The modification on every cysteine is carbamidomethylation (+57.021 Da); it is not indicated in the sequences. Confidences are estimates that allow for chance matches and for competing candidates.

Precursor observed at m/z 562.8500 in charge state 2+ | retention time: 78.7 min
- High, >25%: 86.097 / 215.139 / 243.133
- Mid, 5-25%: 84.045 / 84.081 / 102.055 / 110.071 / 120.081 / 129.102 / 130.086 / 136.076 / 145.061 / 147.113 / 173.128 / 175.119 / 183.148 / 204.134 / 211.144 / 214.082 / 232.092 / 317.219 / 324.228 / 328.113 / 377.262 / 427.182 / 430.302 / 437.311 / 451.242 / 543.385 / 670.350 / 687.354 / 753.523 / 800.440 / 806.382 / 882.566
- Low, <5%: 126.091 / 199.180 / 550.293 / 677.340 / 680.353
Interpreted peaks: Imm-E-H2O = 84.045, Imm-K-NH3 = 84.081, Imm-L/I = 86.097, Imm-E = 102.055, y(1)-H2O = 129.102, y(1)-NH3 = 130.086, y(1) = 147.113, int(PI-CO) = 183.148, y(2) = 204.134, int(PI) = 211.144, a(2) = 215.139, b(2) = 243.133, y(3) = 317.219, int(PIL) = 324.228, y(7) 2+ = 377.262, y(4) = 430.302, int(PILL) = 437.311, y(5) = 543.385, y(7) = 753.523, y(8) = 882.566
First choice: LEEPILLLGK
Confidence: 99%
Modifications: none; Formula: C53H93N11O15; Theoretical neutral mass: 1123.6853 Da; Precursor error: +0.2 ppm; Intensity explained: 69%; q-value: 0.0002; Observed mass: 1123.685 Da

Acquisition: Proteolysis: trypsin. Acquired on Q Exactive HF-X with HCD.